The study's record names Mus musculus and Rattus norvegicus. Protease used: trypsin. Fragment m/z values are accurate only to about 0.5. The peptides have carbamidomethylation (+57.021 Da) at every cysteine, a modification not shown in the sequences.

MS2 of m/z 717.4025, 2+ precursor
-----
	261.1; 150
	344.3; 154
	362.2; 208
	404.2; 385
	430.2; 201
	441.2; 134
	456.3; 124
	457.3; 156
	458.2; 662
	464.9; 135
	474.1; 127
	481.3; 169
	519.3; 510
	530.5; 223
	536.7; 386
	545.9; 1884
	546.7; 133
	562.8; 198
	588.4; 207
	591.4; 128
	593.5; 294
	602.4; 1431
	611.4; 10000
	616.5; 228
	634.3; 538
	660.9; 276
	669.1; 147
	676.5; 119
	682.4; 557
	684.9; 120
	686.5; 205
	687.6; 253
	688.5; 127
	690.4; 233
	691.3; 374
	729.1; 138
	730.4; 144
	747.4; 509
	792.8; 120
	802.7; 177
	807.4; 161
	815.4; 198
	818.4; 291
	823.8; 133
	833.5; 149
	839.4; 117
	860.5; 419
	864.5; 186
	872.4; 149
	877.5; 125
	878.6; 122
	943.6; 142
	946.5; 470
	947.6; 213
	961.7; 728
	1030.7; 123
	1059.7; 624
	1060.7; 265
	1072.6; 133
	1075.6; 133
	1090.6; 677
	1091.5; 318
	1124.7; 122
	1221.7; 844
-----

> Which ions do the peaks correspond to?
404.2 y3
519.3 y4
634.3 y5
747.4 y6
860.5 y7
961.7 y8
1221.7 y10
611.4 y10^2
660.9 y11^2
687.6 b6
602.4 y10-H2O^2
688.5 b6 iso1

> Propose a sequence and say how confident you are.
LVPYTLLDDRTK, 0.99